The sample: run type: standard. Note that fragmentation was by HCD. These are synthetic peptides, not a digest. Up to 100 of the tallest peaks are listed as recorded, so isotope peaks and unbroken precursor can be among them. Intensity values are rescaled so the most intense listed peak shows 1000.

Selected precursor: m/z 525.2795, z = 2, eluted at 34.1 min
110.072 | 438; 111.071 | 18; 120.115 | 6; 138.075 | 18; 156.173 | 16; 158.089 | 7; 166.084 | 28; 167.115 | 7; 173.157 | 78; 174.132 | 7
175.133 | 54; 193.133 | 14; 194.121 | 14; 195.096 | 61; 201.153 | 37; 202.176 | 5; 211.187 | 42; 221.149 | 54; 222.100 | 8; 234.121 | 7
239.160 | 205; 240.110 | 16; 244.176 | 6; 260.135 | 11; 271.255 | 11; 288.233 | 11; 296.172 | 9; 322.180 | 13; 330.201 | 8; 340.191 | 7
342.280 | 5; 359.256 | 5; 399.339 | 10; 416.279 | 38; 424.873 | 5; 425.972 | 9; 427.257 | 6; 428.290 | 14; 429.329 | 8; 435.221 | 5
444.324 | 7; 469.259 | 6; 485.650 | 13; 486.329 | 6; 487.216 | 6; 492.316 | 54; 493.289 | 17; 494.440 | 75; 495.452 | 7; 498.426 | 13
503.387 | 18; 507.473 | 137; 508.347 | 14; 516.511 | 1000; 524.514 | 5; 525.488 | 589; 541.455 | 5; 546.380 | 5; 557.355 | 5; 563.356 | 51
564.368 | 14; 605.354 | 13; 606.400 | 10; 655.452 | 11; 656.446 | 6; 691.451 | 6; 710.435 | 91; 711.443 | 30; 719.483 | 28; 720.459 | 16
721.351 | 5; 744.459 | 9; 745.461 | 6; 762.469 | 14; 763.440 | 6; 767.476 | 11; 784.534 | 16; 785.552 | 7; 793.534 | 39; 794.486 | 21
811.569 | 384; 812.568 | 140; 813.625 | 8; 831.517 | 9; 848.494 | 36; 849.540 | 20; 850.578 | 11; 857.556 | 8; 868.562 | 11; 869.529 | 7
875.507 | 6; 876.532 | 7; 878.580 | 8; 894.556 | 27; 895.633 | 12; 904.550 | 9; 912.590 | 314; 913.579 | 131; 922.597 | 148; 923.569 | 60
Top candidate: HTTFFGAIR, probability 60%
Peak identities: [(110.072, "imm(H)"), (158.089, "y1-NH3")]